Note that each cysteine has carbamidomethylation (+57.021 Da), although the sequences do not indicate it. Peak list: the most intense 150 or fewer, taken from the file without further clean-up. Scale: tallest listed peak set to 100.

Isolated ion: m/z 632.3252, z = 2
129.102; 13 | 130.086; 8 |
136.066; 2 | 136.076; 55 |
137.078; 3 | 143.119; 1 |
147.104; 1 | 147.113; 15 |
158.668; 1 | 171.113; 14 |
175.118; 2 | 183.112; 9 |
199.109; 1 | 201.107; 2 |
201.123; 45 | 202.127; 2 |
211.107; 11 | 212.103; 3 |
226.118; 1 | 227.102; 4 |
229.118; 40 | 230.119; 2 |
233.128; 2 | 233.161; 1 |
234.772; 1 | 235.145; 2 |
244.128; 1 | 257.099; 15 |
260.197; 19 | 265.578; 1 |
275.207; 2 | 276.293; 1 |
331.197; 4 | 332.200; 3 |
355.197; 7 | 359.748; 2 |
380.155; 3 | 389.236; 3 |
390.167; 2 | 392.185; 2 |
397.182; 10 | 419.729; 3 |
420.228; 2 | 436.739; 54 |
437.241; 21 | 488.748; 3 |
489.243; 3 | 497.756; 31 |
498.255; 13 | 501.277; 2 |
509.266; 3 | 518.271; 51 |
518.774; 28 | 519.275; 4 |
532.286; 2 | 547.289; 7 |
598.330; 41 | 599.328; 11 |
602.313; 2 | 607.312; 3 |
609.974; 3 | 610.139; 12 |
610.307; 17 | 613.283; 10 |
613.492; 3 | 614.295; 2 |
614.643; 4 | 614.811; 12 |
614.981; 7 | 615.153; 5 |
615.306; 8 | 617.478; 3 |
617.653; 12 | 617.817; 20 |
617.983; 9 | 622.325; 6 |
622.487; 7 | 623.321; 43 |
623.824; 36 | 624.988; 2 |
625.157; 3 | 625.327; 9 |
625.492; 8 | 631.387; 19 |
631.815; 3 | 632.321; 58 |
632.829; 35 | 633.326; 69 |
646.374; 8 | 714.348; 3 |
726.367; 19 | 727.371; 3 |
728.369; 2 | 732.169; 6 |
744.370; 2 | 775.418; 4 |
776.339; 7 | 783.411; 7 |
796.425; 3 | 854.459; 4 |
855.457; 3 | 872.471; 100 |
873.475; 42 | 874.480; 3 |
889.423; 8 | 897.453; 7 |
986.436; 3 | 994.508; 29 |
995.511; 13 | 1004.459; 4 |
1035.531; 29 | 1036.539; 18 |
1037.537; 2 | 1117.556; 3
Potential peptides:
1. EVYPEKEELK (prob. 0.99)
PTMs: none | Formula: C57H90N12O20 | Monoisotopic mass: 1262.6394 Da | Protein match: Solute carrier family 2, facilitated glucose transporter member 5 (SLC2A5, P22732) | Location: 483-492
Fragment matches:
y1-H2O: 129.10
y1-NH3: 130.09
immonium Y: 136.08
immonium Y 13C: 137.08
y1: 147.11
PE-CO internal: 199.11
a2: 201.12
a2 13C: 202.13
b2-H2O: 211.11
PE internal: 227.10
b2: 229.12
b2 13C: 230.12
y2: 260.20
PEK internal: 355.20
y3: 389.24
YPE internal: 390.17
b3: 392.19
y7 2+: 436.74
y7 2+ 13C: 437.24
y8-H2O 2+: 509.27
y8 2+: 518.27
y8 2+ 13C: 518.77
y8 2+ 13C2: 519.28
PEKEE internal: 613.28
precursor-H2O 2+: 623.32
precursor-H2O 2+ 13C: 623.82
y5: 646.37
PEKEEL internal: 726.37
PEKEEL internal 13C: 727.37
PEKEEL internal 13C2: 728.37
y6: 775.42
y7-H2O: 854.46
y7-H2O 13C: 855.46
y7: 872.47
y7 13C: 873.48
y7 13C2: 874.48
b8-H2O: 986.44
b8: 1004.46
y8: 1035.53
y8 13C: 1036.54
y8 13C2: 1037.54

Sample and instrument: Taxonomy: Homo sapiens. How were the ions fragmented? By HCD.